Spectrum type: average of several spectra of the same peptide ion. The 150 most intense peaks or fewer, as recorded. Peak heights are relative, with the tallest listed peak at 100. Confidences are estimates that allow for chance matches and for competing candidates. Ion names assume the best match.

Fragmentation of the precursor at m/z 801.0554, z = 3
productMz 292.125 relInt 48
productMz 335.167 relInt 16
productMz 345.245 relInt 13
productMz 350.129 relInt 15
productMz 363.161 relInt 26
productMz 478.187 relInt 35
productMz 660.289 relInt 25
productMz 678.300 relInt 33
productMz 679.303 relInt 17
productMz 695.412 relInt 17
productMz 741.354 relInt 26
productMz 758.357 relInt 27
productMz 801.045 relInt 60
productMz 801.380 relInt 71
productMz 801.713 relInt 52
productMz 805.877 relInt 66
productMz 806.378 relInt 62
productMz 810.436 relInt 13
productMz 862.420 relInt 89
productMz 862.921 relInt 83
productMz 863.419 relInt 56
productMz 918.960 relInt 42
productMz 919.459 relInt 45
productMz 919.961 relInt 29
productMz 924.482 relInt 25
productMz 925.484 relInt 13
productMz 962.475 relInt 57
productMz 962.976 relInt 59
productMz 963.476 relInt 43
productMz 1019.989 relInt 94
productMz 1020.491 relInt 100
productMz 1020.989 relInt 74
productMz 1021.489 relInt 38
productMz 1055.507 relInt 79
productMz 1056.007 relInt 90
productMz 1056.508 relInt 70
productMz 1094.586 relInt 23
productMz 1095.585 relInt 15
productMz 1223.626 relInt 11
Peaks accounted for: y3 (345.245) | y6 (695.412) | y7 (810.436) | y8 (924.482) | y10 (1094.586) | y11 (1223.626) | y13++ (741.354) | y14++ (805.877) | y15++ (862.420) | y16++ (918.960) | y17++ (962.475) | y18++ (1019.989) | y19++ (1055.507) | y20+++ (758.357) | b3 (292.125) | b4 (363.161) | b5 (478.187) | b7 (678.300) | b7-H2O (660.289) | a4 (335.167) | parent+++ (801.045) | YAD internal (350.129) | b7 isotope (679.303) | parent+++ isotope (801.380) | parent+++ 2nd isotope (801.713) | y14++ isotope (806.378) | y15++ isotope (862.921) | y15++ 2nd isotope (863.419) | y16++ isotope (919.459) | y16++ 2nd isotope (919.961) | y8 isotope (925.484) | y17++ isotope (962.976) | y17++ 2nd isotope (963.476) | y18++ isotope (1020.491) | y18++ 2nd isotope (1020.989) | y18++ 3rd isotope (1021.489) | y19++ isotope (1056.007) | y19++ 2nd isotope (1056.508) | y10 isotope (1095.585)
Possible peptides:
1. AGYADSLIEEEEGLNDHNVVVK (99%)
PTMs: none | Intensity explained: 100% | Residues the ladder does not order: A1-G2, G13-L14, H17-V19, V20-K22

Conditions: Sample origin: Zea mays. MS/MS fragmentation: CID.